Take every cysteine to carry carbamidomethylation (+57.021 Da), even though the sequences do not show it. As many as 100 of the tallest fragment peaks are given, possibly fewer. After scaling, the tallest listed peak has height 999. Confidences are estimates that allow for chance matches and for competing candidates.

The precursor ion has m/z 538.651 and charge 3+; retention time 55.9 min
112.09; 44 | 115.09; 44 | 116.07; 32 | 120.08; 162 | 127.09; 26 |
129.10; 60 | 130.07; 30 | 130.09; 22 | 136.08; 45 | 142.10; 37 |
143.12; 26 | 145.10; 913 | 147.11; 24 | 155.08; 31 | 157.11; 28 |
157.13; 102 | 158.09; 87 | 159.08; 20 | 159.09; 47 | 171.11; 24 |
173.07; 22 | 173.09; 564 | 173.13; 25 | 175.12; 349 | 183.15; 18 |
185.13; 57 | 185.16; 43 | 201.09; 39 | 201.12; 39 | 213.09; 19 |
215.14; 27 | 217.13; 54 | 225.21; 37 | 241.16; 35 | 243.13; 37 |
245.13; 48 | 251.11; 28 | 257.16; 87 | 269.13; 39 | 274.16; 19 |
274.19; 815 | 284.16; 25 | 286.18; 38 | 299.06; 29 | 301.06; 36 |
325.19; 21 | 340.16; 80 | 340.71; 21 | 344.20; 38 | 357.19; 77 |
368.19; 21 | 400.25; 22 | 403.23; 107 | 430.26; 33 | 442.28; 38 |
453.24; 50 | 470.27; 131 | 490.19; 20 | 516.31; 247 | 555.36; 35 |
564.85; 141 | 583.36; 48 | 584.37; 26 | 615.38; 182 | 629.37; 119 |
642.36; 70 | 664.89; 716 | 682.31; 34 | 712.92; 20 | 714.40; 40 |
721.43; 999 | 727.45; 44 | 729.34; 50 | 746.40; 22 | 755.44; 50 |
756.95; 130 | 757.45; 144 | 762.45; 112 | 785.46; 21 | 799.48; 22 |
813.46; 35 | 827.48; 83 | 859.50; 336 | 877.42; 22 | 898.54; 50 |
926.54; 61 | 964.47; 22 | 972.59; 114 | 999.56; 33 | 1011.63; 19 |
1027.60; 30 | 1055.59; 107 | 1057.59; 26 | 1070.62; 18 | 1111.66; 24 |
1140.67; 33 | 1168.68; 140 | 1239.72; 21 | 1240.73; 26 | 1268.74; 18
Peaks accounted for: y1 (175.12), y2 (274.19), y3 (403.23), y4 (516.31), y5 (615.38), y6 (762.45), y7 (859.50), y7++ (430.26), y8 (972.59), y9++ (564.85), y10++ (629.37), y11++ (664.89), y12++ (721.43), y13++ (756.95), b2 (173.09), b3 (286.18), b6 (642.36), b7 (755.44), b9 (999.56), y1-H2O (157.11), y1-NH3 (158.09), y2-NH3 (257.16), y9-NH3 (1111.66), y10-H2O (1239.72), y12-NH3++ (712.92), b2-H2O (155.08), a2 (145.10), a7 (727.45), AI-CO internal (157.13), AI internal (185.13), AE internal (201.09), IE-CO internal (215.14), PF-CO internal (217.13), IE internal (243.13), PF internal (245.13), PFV internal (344.20), AER internal (357.19), IAER internal (470.27), Imm-R-NH3 (112.09), Imm-F (120.08), y13++ M+1 (757.45), y10-H2O M+1 (1240.73)
Peptide matches:
* TAIAERIPFVIEVR	99%
Modifications: none | Molecular formula: C74H124N20O20 | Calculated monoisotopic mass: 1612.9301 Da | Bonds covered: 13 of 13 | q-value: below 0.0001 | From protein: S8 family serine peptidase (OGH68_12015, A0ABY6I573) | Position in protein: 359-372 | Organism: Streptomyces peucetius

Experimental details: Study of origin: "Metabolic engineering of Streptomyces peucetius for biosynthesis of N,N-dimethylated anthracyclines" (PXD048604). Source organism: Streptomyces peucetius subsp. caesius. The proteins had been digested by trypsin. Peptides were fragmented with HCD and the spectra were recorded on Q Exactive HF.